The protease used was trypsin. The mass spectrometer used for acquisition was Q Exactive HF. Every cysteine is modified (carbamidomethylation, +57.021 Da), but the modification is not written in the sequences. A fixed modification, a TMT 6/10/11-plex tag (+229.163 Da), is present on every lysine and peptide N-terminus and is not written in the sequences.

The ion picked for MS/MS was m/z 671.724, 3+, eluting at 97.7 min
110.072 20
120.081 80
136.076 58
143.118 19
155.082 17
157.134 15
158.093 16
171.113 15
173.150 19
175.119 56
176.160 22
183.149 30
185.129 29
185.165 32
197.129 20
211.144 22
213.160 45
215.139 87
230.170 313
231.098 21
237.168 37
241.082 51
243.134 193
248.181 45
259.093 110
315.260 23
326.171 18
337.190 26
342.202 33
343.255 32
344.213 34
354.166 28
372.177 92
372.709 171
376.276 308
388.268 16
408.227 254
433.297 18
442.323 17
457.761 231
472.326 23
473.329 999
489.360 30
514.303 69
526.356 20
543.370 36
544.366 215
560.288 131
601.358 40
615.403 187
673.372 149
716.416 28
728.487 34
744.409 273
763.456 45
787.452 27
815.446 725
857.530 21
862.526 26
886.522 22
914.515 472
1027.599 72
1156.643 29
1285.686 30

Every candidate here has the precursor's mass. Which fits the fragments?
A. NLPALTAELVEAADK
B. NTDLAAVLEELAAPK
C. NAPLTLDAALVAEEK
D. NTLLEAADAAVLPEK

(B)
Tally of matched b and y ions: 2 for A, 16 for B, 2 for C and 2 for D.

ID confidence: 0.99
Peaks accounted for: 473.329 = y2, 815.446 = b6, 914.515 = b7, 230.170 = tag ion, 376.276 = y1, 744.409 = b5, 544.366 = y3, 243.134 = internal-LE, 615.403 = y4, 673.372 = b4, 560.288 = b3, 259.093 = internal-EE, 372.177 = internal-LEE, 215.139 = internal-LE-CO, 1027.599 = b8, 241.082 = internal-EE-H2O, 213.160 = internal-VL, 237.168 = y2 2+, 728.487 = y5, 344.213 = b1, 342.202 = internal-VLE, 185.165 = internal-VL-CO, 1285.686 = b10, 1156.643 = b9, 185.129 = internal-LA, 716.416 = a5, 354.166 = internal-LEE-H2O, 787.452 = a6, 886.522 = a7, 231.098 = internal-EE-CO, 857.530 = y6, 526.356 = y3-H2O, 143.118 = internal-AV-CO, 157.134 = internal-LA-CO, 171.113 = internal-AV